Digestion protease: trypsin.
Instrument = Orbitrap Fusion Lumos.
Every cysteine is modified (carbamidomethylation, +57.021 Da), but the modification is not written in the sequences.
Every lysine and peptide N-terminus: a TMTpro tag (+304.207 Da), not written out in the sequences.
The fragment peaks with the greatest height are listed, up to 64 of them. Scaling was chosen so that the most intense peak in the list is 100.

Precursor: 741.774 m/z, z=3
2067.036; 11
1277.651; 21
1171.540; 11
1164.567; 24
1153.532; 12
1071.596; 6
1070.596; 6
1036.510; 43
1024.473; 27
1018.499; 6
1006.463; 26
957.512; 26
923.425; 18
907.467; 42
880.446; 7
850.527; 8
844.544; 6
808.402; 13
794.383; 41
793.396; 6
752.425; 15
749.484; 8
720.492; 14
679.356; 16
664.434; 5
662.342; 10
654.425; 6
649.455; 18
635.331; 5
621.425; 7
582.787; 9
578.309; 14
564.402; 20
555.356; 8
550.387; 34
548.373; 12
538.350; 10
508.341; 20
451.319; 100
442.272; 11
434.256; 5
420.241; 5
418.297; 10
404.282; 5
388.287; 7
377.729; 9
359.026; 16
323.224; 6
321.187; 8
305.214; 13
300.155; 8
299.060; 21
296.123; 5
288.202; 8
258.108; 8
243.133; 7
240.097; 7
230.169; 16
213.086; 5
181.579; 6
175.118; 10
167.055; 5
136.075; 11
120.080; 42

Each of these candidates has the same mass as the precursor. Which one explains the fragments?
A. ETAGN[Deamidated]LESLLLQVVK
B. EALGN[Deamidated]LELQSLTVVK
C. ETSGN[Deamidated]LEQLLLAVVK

The answer is ETSGN[Deamidated]LEQLLLAVVK, option C. Matched b and y ion counts: 4 for A, 4 for B and 11 for C.

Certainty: 98%
Peak labels: {"451.319": "y1", "550.387": "y2", "649.455": "y3", "720.492": "y4", "434.256": "b1", "679.356": "b4", "794.383": "b5", "907.467": "b6", "1036.510": "b7", "1164.567": "b8", "1277.651": "b9", "1018.499": "b7-H2O", "305.214": "whole tag"}